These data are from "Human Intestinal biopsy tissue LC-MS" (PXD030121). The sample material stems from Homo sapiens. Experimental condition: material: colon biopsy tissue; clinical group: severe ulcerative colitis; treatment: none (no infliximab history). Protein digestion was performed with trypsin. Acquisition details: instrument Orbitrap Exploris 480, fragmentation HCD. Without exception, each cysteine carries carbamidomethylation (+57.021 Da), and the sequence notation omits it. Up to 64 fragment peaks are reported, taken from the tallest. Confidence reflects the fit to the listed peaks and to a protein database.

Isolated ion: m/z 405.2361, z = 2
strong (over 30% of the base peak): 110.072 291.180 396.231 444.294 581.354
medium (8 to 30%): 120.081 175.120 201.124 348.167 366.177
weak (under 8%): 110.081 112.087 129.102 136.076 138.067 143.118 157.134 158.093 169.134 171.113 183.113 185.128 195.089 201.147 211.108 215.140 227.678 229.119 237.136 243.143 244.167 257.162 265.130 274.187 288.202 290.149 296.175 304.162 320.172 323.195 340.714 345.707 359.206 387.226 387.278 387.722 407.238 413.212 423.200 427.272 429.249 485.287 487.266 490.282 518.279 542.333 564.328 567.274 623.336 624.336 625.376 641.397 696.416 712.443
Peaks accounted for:
ion	m/z
y1	175.120
y2	274.187
y4	444.294
y5	581.354
y5²⁺	291.180
y6²⁺	340.714
b2	229.119
b3	366.177
b4	423.200
y1-NH3	158.093
y2-NH3	257.162
y4-NH3	427.272
y5-NH3	564.328
b2-H2O	211.108
b3-H2O	348.167
b5-H2O	518.279
a2	201.124
p-H2O²⁺	396.231
internal GI-CO	143.118
internal GI	171.113
internal HG	195.089
internal VH	237.136
H immonium	110.072
R-NH3 immonium	112.087
Call: EVHGIVR [99%]
Mods: none
Chemical formula: C35H60N12O10
Explained intensity: 80%
Bonds covered: 6 of 6
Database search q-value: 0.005
Protein: GDP-mannose 4,6 dehydratase (GMDS, O60547)
Residues: 49-55
Species: Homo sapiens
Residues the ladder does not order: none